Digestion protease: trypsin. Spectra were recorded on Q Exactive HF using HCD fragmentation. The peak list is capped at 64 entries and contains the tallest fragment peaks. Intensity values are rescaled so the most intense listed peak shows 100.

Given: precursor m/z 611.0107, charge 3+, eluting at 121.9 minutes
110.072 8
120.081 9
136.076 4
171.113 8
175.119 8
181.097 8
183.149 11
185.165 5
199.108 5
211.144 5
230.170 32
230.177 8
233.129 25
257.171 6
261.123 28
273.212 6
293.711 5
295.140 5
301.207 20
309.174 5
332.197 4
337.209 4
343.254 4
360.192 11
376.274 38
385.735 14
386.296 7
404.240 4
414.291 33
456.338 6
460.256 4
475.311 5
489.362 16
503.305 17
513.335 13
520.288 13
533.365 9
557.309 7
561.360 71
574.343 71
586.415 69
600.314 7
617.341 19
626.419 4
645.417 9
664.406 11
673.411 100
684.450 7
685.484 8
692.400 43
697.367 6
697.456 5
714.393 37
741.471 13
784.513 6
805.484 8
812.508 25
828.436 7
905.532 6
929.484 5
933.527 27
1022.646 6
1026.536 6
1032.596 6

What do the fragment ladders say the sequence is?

The precursor at m/z 611.0107, charge 3+, has a neutral mass of 1830.010 Da.

Here is the y series, read from the C-terminus and starting from water plus a proton (19.018):
y1 175.119: +156.101 = R
y 520.288: +345.169 = unidentified residues
y 617.341: +97.053 = P
y 714.393: +97.052 = P
y 828.436: +114.043 = N
y 929.484: +101.048 = T
y 1026.536: +97.052 = P
Last y ion to whole peptide (MH+): 804.48 = unidentified residues

b-ion series, N-terminus onward, starting at 1.007 (a proton):
b1 301.207: +300.200 = A with the terminal +229.16
b2 414.291: +113.084 = L/I
b3 561.360: +147.069 = F
b4 692.400: +131.040 = M
b5 805.484: +113.084 = L/I

That gives (tmt)-ALFMLPTNPP[345.169]R; these steps do not settle the rest. L stands for leucine or isoleucine, which have the same mass.

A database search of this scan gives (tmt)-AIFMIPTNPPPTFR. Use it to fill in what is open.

PTF accounts for the 345.169 gap (calc. 345.169).
Its calculated mass is 1830.007 Da, and the precursor gives 1830.010.

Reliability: confident
Matched peaks: 175.12 (y1) | 520.29 (y4) | 617.34 (y5) | 309.17 (y5 2+) | 714.39 (y6) | 828.44 (y7) | 929.48 (y8) | 1026.54 (y9) | 301.21 (b1) | 414.29 (b2) | 561.36 (b3) | 692.40 (b4) | 805.48 (b5) | 600.31 (y5-NH3) | 697.37 (y6-NH3) | 273.21 (a1) | 386.30 (a2) | 533.37 (a3) | 664.41 (a4) | 120.08 (imm(F)) | 230.17 (tag ion)
Likely co-fragmented peptide: (tmt)-SSVAVPYVIVPLK(tmt) [z=3] - 376.27 (y1) | 489.36 (y2) | 503.31 (b3) | 574.34 (b4) | 586.42 (y3) | 673.41 (b5) | 685.48 (y4) | 933.53 (b7) | 1032.60 (b8)